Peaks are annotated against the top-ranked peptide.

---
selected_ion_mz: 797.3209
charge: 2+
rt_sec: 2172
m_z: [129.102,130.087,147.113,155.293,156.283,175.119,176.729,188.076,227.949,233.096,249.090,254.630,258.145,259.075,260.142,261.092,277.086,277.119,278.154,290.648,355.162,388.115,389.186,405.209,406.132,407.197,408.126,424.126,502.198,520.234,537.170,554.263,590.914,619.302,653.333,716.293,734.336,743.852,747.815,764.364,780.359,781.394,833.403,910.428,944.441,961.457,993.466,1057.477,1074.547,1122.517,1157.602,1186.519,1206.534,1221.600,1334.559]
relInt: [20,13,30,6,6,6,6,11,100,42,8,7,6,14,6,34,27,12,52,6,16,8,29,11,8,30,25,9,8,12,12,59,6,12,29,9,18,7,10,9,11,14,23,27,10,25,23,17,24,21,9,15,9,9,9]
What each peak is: y1 +K 147.113 | y2 +M 278.154 | y3 +E 407.197 | y4 +F 554.263 | y5 +V 653.333 | y6 +Q 781.394 | y7 +E 910.428 | y8 +M[Oxidation] 1057.477 | y9 +E 1186.519 | b2 +M[Oxidation]E 277.086 | b3 +M 408.126 | b4 +E 537.170 | y1-H2O 129.102 | y1-NH3 130.087 | y2-H2O 260.142 | y3-H2O 389.186 | y6-NH3 764.364 | y8-H2O^2 520.234 | y9-CH4SO 1122.517 | b2-H2O 259.075 | a2 249.090 | int. EM-CO 233.096 | int. EM 261.092 | int. FE 277.119 | int. EM[Oxidation]E-H2O 388.115 | int. EM[Oxidation]E 406.132
Possible peptides:
1. M[Oxidation]EMEM[Oxidation]EQVFEMK: 0.75
2. MEM[Oxidation]EM[Oxidation]EQVFEMK: 0.25
Observed mass: 1592.627 Da

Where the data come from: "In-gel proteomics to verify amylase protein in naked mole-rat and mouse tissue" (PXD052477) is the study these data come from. Species listed for the study: Mus musculus and Heterocephalus glaber. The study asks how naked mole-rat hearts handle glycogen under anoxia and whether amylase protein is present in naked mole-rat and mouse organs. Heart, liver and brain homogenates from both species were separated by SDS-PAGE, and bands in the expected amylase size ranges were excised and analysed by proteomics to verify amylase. Sample conditions: extract: in-gel tryptic digest. Protease for the digest: trypsin. Measured on Orbitrap Exploris 480 (HCD).